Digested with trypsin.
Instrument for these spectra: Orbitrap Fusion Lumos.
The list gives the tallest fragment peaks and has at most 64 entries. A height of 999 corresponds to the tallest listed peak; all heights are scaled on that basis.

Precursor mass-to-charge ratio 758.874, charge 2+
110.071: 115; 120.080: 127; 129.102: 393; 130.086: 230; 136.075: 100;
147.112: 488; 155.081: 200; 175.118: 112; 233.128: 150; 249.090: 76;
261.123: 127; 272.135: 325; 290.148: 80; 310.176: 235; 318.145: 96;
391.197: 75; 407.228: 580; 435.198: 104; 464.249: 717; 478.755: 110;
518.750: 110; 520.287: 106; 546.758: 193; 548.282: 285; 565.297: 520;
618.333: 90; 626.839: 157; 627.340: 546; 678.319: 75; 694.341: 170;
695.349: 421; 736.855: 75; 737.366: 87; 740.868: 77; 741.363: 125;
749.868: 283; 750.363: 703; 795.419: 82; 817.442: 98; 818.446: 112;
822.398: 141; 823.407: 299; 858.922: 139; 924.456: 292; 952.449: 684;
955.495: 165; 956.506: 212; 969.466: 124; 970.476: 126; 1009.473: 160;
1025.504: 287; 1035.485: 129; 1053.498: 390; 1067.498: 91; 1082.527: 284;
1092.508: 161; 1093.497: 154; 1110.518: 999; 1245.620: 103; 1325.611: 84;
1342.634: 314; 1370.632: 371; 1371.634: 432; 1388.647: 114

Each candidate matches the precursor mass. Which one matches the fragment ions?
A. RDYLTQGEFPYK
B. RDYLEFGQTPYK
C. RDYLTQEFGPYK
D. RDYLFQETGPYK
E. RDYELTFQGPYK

(D)
Matched b and y ions per candidate: 10 for A, 11 for B, 12 for C, 18 for D and 10 for E.

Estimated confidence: confident
Identified fragments:
* 147.112 = y1
* 310.176 = y2
* 407.228 = y3
* 464.249 = y4
* 565.297 = y5
* 694.341 = y6
* 822.398 = y7
* 969.466 = y8
* 1245.620 = y10
* 272.135 = b2
* 435.198 = b3
* 548.282 = b4
* 695.349 = b5
* 823.407 = b6
* 952.449 = b7
* 1053.498 = b8
* 1110.518 = b9
* 1370.632 = b11
* 129.102 = y1-H2O
* 130.086 = y1-NH3
* 1342.634 = y11-H2O
* 678.319 = b5-NH3
* 1035.485 = b8-H2O
* 1092.508 = b9-H2O
* 1093.497 = b9-NH3
* 546.758 = b9-H2O^2+
* 520.287 = a4
* 795.419 = a6
* 924.456 = a7
* 1025.504 = a8
* 1082.527 = a9
* 749.868 = precursor-H2O^2+
* 750.363 = precursor-NH3^2+
* 155.081 = int(GP)
* 233.128 = int(PY-CO)
* 261.123 = int(PY)
* 318.145 = int(GPY)
* 120.080 = immonium F
* 136.075 = immonium Y
* 970.476 = y8 M+1
* 1371.634 = b11 M+1